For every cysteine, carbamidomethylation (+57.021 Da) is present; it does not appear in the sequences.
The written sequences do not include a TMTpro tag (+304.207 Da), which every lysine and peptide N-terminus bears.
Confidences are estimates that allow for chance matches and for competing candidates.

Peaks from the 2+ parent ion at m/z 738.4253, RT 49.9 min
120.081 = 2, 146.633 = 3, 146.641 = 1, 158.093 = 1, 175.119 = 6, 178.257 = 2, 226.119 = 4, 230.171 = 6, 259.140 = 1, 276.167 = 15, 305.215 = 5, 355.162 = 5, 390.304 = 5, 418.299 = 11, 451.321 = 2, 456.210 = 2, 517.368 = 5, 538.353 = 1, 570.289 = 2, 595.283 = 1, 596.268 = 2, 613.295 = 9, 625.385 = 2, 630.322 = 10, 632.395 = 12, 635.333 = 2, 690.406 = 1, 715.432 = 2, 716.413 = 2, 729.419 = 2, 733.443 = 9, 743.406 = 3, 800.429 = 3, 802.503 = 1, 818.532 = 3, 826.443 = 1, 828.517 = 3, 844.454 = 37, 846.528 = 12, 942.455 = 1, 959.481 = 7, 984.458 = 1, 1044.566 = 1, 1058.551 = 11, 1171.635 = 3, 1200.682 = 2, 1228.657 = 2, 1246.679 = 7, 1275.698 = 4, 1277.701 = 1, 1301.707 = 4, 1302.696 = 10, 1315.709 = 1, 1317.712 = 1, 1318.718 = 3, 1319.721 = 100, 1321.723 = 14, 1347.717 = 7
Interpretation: LVDTLPQETR
Probability correct: 99%
Alternative assignments: none in contention
Chemical formula: C58[13C]7H111N15[15N]2O21
Theoretical neutral mass: 1474.8316 Da
Error: +3.0 ppm
Explained intensity: 49%
Backbone bonds with an ion: 7 of 9
From protein: Uteroglobin (Scgb1a1, Q06318)
Protein positions: 65-74
Peak labels:
844.454 y7
276.167 y2
632.395 b3
846.528 b5
1058.551 y9
418.299 b1
630.322 y5
733.443 b4
613.295 y5-NH3
959.481 y8
175.119 y1
390.304 a1
305.215 cleaved tag
355.162 int PQE
517.368 b2
226.119 int PQ
743.406 y6
828.517 b5-H2O
818.532 a5
729.419 precursor-H2O++
715.432 b4-H2O
456.210 int PQET
1200.682 b8
259.140 y2-NH3
826.443 y7-H2O
942.455 y8-NH3
158.093 y1-NH3

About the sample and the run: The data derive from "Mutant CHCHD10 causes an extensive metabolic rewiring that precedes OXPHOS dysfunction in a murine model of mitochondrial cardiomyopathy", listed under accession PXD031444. In terms of species, the sample is from Mus musculus. For digestion, trypsin was used. Fragmentation: HCD; instrument: Orbitrap Fusion Lumos.